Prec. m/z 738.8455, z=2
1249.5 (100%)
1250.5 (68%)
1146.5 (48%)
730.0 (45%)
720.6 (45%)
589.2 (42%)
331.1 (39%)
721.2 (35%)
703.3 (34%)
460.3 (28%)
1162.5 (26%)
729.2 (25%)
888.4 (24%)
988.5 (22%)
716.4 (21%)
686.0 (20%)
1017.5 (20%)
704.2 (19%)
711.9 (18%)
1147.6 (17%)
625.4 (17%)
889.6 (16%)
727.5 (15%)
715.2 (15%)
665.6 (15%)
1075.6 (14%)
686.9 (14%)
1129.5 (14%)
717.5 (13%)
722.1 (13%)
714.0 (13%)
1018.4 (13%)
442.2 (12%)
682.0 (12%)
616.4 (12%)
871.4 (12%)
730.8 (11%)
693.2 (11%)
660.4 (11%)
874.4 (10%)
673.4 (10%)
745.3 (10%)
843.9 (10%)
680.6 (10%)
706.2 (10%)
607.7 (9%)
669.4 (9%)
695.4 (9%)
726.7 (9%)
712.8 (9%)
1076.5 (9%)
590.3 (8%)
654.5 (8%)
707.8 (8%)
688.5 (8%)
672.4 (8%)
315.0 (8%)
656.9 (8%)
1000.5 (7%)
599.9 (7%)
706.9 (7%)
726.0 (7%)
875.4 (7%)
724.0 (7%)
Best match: (+57.02)-GISSSNEGVEEPSK (fairly high, 85%)
Mods: carbamidomethylation on the N-terminus
Molecular formula: C59H97N17O27
Error: +1.7 ppm
Taxon: Rattus norvegicus
Observed mass: 1475.676 Da
Fragment annotation: 315.0 -> b3 | 331.1 -> y3 | 442.2 -> y4-H2O | 460.3 -> y4 | 589.2 -> y5 | 590.3 -> y5 13C | 625.4 -> y12++ | 682.0 -> y13++ | 715.2 -> b7-NH3 | 730.0 -> prec-H2O++ | 745.3 -> y7 | 871.4 -> b9-NH3 | 874.4 -> y8 | 875.4 -> y8 13C | 888.4 -> b9 | 889.6 -> b9 13C | 988.5 -> y9 | 1000.5 -> b10-NH3 | 1017.5 -> b10 | 1018.4 -> b10 13C | 1075.6 -> y10 | 1076.5 -> y10 13C | 1129.5 -> b11-NH3 | 1146.5 -> b11 | 1147.6 -> b11 13C | 1162.5 -> y11 | 1249.5 -> y12 | 1250.5 -> y12 13C

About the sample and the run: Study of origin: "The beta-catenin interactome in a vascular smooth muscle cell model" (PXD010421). Sample from Rattus norvegicus. Conditions of this sample: strain: A10 (ATCC CRL-1476); material: aortic vascular smooth muscle cells; medium: high glucose DMEM with 10% fetal bovine serum; treatment: rabbit serum control pull-down; extract: immunoprecipitate eluate. The protein sample was treated with trypsin for digestion. MS instrument: LTQ Orbitrap Elite | fragmentation: CID. Low-resolution MS/MS; allow 0.5 m/z on fragment masses.